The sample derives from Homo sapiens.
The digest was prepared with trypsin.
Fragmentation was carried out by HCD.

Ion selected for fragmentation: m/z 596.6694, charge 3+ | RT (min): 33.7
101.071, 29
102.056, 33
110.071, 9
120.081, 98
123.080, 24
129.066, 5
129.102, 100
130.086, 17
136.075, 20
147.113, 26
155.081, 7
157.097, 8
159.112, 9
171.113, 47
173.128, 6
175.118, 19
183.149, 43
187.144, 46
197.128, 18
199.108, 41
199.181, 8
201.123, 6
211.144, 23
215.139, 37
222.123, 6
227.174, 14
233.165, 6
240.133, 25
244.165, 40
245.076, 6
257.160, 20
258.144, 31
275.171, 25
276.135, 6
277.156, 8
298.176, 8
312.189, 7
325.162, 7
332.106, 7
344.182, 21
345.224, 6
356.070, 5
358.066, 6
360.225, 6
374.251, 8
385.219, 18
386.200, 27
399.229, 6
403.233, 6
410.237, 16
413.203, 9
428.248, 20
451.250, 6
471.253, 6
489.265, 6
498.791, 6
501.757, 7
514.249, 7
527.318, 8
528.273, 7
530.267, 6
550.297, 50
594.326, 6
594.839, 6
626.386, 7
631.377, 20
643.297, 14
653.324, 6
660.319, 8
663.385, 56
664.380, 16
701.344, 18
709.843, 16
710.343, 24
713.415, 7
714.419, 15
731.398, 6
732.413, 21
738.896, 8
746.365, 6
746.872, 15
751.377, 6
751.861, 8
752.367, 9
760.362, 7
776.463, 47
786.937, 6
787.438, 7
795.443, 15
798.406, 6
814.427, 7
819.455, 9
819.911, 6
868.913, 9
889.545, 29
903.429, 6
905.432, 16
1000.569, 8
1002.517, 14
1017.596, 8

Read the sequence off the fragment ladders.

Given a precursor m/z of 596.6694 and a charge of 3+, the neutral mass equals 1786.986 Da.

y ions in order from the C-terminus, measured from water plus a proton (19.018):
y1 147.113: +128.095 = K
y2 275.171: +128.058 = Q
y3 403.233: +128.062 = Q
y4 550.297: +147.064 = F
y5 663.385: +113.088 = L/I
y6 776.463: +113.078 = L/I
y7 889.545: +113.082 = L/I
y8 1017.596: +128.051 = Q
Spacing between the final y ion and MH+: 770.40 = an unassigned stretch

For the b series, read from the N-terminus and start from a proton (1.007):
b2 199.108: +198.101 = a mass that would fit P + T
b3 312.189: +113.081 = L/I
b4 399.229: +87.040 = S
b5 514.249: +115.020 = D
b6 643.297: +129.048 = E

From b 643.297, y 1017.596 and the neutral mass: 128.11 = K

Putting the steps together: <198.101>LSDEKQLLLFQQK. This is not a full sequence. L = Leu or Ile.

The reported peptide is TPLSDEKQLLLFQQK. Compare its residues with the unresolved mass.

TP weighs 198.100, for the gap of 198.101.
The whole peptide comes to 1786.983 Da, against 1786.986 measured.

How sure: 0.99
Explained peaks:
147.11,y1
275.17,y2
403.23,y3
550.30,y4
663.39,y5
776.46,y6
889.55,y7
1017.60,y8
738.90,y12^2
795.44,y13^2
199.11,b2
312.19,b3
399.23,b4
514.25,b5
643.30,b6
386.20,b7^2
129.10,y1-H2O
130.09,y1-NH3
257.16,y2-H2O
258.14,y2-NH3
385.22,y3-H2O
1000.57,y8-NH3
786.94,y13-NH3^2
171.11,a2
298.18,int(PLS)
332.11,int(SDE)
413.20,int(PLSD)
101.07,immonium Q
102.06,immonium E
120.08,immonium F
787.44,y13-NH3^2 isotope